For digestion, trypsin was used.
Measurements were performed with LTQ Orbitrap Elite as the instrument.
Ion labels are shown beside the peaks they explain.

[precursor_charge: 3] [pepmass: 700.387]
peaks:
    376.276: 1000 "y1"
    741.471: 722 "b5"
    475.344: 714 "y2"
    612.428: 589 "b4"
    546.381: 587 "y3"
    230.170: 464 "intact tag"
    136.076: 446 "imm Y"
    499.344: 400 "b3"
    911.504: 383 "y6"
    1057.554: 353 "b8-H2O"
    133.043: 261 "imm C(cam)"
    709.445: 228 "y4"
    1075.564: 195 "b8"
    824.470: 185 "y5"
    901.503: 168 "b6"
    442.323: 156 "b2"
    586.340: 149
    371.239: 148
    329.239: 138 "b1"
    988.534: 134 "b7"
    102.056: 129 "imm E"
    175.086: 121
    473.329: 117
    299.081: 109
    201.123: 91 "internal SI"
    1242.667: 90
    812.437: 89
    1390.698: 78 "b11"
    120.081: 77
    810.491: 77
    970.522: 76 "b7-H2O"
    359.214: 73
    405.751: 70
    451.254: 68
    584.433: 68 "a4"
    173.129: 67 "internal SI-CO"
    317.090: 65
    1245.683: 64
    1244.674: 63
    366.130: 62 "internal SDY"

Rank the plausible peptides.
[TMT6plex]-VIGIEC[Carbamidomethyl]SSISDYAVK[TMT6plex]
Reliability: confident
Alternatives: none in contention